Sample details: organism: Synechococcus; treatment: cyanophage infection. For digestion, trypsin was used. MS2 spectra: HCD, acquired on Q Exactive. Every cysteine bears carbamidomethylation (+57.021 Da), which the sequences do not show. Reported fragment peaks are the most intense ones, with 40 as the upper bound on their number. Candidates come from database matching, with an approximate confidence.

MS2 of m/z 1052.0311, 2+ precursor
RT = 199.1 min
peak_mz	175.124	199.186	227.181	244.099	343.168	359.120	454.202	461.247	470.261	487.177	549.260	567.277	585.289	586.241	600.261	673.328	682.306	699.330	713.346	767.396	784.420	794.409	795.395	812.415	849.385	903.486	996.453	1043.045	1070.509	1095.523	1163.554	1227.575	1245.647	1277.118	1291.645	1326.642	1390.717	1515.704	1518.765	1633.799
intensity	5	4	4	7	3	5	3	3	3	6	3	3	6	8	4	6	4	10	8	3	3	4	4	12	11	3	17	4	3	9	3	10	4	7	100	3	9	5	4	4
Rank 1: LIDQDQVPVVFGGWTSAS(fo)R
P(correct): 15%
Other possibilities: LIDQDQVPVVFGGWTS(fo)ASR [15%]; LIDQDQVPVVFGGWT(fo)SASR [10%]; another sequence or form [60%]
Fragment annotation (first sequence):
ion	m/z
internal-DQD	359.120
b4	470.261
internal-DQDQ	487.177
y5	549.260
b5-H2O	567.277
b5	585.289
b6	713.346
a7	784.420
b7-H2O	794.409
b7-NH3	795.395
b7	812.415
y8	849.385
y9	996.453
y10	1095.523
y12	1291.645
y13	1390.717
y14	1518.765
y15	1633.799